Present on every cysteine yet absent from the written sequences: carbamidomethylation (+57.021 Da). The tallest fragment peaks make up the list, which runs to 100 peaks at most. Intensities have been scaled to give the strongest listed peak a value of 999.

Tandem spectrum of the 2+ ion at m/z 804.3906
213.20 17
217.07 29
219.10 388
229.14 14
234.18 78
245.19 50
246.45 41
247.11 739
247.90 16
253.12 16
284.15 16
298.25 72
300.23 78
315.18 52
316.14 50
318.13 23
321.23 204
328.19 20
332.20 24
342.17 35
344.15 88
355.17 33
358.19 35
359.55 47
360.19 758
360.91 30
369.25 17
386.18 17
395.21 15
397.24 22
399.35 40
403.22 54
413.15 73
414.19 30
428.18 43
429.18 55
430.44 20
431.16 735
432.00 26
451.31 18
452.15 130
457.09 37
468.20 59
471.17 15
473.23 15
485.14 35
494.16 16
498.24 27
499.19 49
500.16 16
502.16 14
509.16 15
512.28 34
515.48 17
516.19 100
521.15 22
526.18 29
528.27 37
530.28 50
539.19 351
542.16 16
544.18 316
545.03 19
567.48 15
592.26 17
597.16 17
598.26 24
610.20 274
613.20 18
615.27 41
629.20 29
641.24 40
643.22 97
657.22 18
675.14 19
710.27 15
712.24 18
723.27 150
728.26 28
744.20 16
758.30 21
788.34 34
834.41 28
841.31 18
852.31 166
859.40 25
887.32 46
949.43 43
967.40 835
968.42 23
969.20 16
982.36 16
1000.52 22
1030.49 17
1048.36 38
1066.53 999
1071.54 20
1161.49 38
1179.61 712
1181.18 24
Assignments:
mz,ion
234.18,y2
245.19,b2
321.23,y3
358.19,b3
429.18,b4
452.15,y4
521.15,y5-H2O
539.19,y5
610.20,y6
641.24,b6
723.27,y7
834.41,y8-H2O
852.31,y8
949.43,y9-H2O
967.40,y9
968.42,y9+i
1066.53,y10
1161.49,y11-H2O
1179.61,y11
Candidate peptides:
- D[Dehydrated]M[Oxidation]LALVDELASMSSK - very likely, 85%
PTMs: dehydration on D1 and oxidation on M2
Elemental formula: C67H114N16O25S2
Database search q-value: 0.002
Source protein: NADH dehydrogenase (ahpF, P42974)
Protein's organism: Bacillus subtilis
Order not shown by the fragments: D1-M2, S14-K15

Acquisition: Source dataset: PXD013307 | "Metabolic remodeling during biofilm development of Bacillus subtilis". The sample material stems from Bacillus subtilis subsp. subtilis NCIB 3610 = ATCC 6051 = DSM 10. The sample: strain: NCIB 3610; material: pellicle biofilm cells; time: 32 h. Enzymatic digestion was performed using trypsin. Note that fragmentation was by HCD. MS2 resolution: low (0.5 m/z tolerance).